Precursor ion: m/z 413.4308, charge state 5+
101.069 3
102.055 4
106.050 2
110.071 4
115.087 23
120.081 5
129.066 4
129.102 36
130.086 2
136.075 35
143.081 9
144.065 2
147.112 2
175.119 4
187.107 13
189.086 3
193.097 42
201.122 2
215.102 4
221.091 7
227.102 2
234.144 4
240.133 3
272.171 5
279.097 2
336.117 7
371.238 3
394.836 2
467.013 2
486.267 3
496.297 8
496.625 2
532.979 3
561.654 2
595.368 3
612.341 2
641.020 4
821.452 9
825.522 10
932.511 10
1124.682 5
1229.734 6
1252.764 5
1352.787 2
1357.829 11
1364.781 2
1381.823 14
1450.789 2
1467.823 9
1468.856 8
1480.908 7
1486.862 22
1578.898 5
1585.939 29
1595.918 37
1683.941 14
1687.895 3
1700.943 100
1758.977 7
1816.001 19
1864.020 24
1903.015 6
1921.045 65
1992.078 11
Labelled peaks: 101.069 [internal-AG-28]; 102.055 [immonium E]; 106.050 [y1]; 115.087 [a2]; 129.066 [internal-AG]; 136.075 [immonium Y]; 143.081 [b2]; 187.107 [internal-DV-28]; 193.097 [internal-GY-28]; 215.102 [internal-DV]; 221.091 [internal-GY]; 234.144 [y2]; 279.097 [internal-YD]; 336.117 [internal-GYD]; 496.297 [y13^3]; 641.020 [y17^3]; 821.452 [b15-18^2]; 932.511 [y16^2]; 1229.734 [y11]; 1357.829 [y12]; 1468.856 [y13-18]; 1486.862 [y13]; 1585.939 [y14]; 1683.941 [y15-17]; 1700.943 [y15]; 1864.020 [y16]; 1903.015 [y17-18]; 1921.045 [y17]; 1992.078 [y18]
Sequence: AAGYDVEKNNSRIKLGLKS
Estimated confidence: firm, 99%
Mods: none; Formula: C89H151N27O29; Explained intensity: 69%; Cleavages seen: 10 of 18; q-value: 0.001; Measured neutral mass: 2062.118 Da

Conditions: The sample is from Mus musculus. Was there a digestion step? No, the peptides were measured without protease treatment. Spectra from Q Exactive.